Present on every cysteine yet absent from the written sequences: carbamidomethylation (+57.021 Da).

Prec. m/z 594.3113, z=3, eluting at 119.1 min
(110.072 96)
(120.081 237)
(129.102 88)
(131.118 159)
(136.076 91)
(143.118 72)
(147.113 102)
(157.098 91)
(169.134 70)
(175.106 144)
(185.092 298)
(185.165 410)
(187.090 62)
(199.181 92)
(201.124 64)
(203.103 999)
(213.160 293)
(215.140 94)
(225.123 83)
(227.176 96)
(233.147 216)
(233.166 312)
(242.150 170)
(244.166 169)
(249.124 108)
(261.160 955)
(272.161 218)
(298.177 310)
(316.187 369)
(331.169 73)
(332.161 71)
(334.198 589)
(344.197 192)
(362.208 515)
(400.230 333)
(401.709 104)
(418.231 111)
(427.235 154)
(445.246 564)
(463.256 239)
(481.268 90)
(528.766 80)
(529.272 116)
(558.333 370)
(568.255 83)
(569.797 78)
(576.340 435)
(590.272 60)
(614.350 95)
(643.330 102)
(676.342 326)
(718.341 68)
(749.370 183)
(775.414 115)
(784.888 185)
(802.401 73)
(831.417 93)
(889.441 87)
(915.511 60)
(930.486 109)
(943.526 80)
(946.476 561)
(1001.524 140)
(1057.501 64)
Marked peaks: 147.113 (y1 +K), 244.166 (y2 +P), 418.231 (y4 +SS), 590.272 (y6 +GD), 718.341 (y7 +Q), 831.417 (y8 +I), 930.486 (y9 +V), 1001.524 (y10 +A), 569.797 (y11++ +H), 643.330 (y12++ +F), 749.370 (y14++ +PD), 784.888 (y15++ +A), 213.160 (b2 +VL), 129.102 (y1-H2O), 157.098 (y3-H2O++), 185.165 (a2), 110.072 (Imm-H), 120.081 (Imm-F)
Putative peptide: VLAPDFHAVIQGDSSPK (0.99)
Modifications: none
Formula: C80H125N21O25
Calculated monoisotopic mass: 1779.9155 Da
Source protein: FAST kinase domain-containing protein 4 (TBRG4, A0A8V1AC66)
Neutral mass: 1779.912 Da
Order not shown by the fragments: V1-L2, P4-D5, G12-D13

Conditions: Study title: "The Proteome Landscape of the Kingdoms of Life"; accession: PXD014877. The peptides result from digestion with trypsin. Mass spectrometer: Q Exactive. Fragmentation method: HCD.